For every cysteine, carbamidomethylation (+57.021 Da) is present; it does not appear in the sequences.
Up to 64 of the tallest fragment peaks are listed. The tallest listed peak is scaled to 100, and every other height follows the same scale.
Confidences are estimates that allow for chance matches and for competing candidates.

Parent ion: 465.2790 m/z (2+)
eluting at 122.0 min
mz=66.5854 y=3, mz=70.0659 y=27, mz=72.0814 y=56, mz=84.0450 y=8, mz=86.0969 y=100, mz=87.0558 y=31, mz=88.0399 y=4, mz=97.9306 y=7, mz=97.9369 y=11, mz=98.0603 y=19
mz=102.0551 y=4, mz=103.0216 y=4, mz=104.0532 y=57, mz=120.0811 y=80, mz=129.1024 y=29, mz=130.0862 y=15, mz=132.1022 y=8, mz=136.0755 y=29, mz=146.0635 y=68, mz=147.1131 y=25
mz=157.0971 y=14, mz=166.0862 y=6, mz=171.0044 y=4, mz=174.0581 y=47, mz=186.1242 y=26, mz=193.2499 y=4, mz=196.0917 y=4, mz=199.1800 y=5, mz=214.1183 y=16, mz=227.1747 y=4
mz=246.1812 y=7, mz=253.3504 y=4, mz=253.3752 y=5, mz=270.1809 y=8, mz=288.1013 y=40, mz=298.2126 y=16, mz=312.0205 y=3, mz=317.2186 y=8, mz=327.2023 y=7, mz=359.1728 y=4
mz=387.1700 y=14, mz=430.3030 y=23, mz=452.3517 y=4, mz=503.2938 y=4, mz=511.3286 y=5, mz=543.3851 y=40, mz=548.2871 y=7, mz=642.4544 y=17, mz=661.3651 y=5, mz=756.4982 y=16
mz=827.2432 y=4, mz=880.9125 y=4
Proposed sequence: (ac)-MNVILAVK
Certainty: confident, 99%
Modifications: acetylation on the N-terminus | Elemental formula: C42H76N10O11S | Monoisotopic mass: 928.5416 Da | Backbone bonds with an ion: 7 of 7 | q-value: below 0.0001 | From protein: Vacuolar protein sorting-associated protein 45 (NEMVEDRAFT_v1g229729, A7S9U5) | Position in protein: 1-8 | Observed mass: 928.543 Da | Order not shown by the fragments: none
Fragment annotation:
72.0814 → immonium V
86.0969 → immonium L/I
87.0558 → immonium N
104.0532 → immonium M
129.1024 → y1-H2O
130.0862 → y1-NH3
146.0635 → a1
147.1131 → y1
174.0581 → b1
186.1242 → int(NV-CO)
199.1800 → int(IL-CO)
214.1183 → int(NV)
227.1747 → int(IL)
246.1812 → y2
288.1013 → b2
298.2126 → int(ILA)
317.2186 → y3
327.2023 → int(NVI)
359.1728 → a3
387.1700 → b3
430.3030 → y4
543.3851 → y5
642.4544 → y6
756.4982 → y7

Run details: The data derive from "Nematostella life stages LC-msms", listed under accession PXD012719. Source species: Nematostella vectensis. Protein cleavage by trypsin. MS2 spectra: HCD, acquired on Q Exactive.